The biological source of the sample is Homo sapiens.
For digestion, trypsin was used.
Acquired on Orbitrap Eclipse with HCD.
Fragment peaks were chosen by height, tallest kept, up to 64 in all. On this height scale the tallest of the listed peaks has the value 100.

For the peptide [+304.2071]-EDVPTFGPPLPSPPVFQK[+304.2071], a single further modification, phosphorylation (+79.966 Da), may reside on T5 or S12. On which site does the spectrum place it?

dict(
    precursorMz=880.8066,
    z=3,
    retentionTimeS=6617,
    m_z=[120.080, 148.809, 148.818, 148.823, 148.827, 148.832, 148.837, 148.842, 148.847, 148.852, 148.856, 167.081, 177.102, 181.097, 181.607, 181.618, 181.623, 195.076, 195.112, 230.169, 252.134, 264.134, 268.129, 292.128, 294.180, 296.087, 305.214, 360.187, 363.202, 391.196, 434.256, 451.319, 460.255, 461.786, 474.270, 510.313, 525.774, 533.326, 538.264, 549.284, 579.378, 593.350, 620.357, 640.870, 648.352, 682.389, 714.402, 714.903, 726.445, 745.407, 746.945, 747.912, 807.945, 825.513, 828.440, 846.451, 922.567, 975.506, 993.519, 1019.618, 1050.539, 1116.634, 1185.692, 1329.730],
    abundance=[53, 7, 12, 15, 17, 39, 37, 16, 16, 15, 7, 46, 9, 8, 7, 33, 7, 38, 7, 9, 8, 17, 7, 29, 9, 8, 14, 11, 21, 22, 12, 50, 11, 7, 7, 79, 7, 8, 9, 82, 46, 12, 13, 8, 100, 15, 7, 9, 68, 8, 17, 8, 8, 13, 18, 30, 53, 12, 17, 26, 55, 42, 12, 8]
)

The modification is on S12: [+304.2071]-EDVPTFGPPLPS[+79.9663]PPVFQK[+304.2071]. For b5 at 846.451, b6 at 993.519 and b7 at 1050.539, S12 gives a match and placement on T5 gives none.

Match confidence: 99%
Identified fragments: 451.32 is y1; 579.38 is y2; 726.45 is y3; 825.51 is y4; 922.57 is y5; 461.79 is y5++; 1019.62 is y6; 510.31 is y6++; 434.26 is b1; 549.28 is b2; 648.35 is b3; 745.41 is b4; 846.45 is b5; 993.52 is b6; 1050.54 is b7; 1185.69 is y8-H3PO4; 593.35 is y8-H3PO4++; 746.95 is y11-H3PO4++; 828.44 is b5-H2O; 975.51 is b6-H2O; 620.36 is a3; 195.11 is internal PP; 252.13 is internal GPP; 294.18 is internal PPV; 120.08 is immonium F; 305.21 is cleaved tag